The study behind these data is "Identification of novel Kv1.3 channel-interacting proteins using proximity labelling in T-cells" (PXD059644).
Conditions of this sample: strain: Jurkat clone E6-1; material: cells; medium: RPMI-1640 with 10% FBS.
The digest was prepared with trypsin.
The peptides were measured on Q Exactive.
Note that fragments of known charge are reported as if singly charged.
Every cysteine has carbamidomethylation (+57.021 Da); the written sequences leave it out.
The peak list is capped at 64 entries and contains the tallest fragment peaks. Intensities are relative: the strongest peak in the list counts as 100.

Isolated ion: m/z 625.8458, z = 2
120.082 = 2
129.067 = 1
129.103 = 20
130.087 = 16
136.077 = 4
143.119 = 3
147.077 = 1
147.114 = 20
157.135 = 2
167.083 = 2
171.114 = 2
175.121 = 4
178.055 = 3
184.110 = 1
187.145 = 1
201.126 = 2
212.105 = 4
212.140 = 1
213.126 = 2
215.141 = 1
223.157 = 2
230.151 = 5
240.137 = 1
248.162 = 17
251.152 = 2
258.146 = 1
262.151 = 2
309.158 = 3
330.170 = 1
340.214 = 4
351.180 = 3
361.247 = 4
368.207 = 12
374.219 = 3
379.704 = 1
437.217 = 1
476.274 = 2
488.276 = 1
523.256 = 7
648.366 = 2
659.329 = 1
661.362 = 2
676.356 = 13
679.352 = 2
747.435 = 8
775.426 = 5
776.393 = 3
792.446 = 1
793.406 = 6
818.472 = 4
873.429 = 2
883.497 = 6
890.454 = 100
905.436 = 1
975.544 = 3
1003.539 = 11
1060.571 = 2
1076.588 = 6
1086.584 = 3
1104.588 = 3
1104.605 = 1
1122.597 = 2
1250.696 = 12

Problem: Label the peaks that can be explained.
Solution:
* 129.10 = y1-H2O
* 130.09 = y1-NH3
* 147.11 = y1
* 184.11 = a2
* 187.15 = internal LT-CO
* 212.11 = b2
* 215.14 = internal LT
* 230.15 = y2-H2O
* 248.16 = y2
* 309.16 = internal PPN
* 330.17 = b6-NH3²⁺
* 340.21 = a3
* 351.18 = b3-NH3
* 361.25 = y3
* 368.21 = b3
* 379.70 = b7-NH3²⁺
* 437.22 = b8-NH3²⁺
* 476.27 = y4
* 523.26 = internal PPNVD
* 648.37 = a6
* 659.33 = b6-NH3
* 676.36 = b6
* 747.44 = a7
* 775.43 = b7
* 873.43 = b8-NH3
* 883.50 = y8
* 890.45 = b8
* 975.54 = a9
* 1003.54 = b9
* 1076.59 = a10
* 1086.58 = b10-H2O
* 1104.59 = b10
* 1250.70 = parent

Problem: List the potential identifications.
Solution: PNRPPNVDLTK
Estimated probability: 0.99
Close rivals: n/a

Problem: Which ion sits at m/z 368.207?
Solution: For m/z 368.207, the assignment is b3: the first 3 residues (PNR), charge 1+.

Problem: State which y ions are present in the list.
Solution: y1, y2, y3, y4 and y8.

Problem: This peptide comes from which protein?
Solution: FYN-binding protein 1 (FYB1, O15117), residues 360 to 370.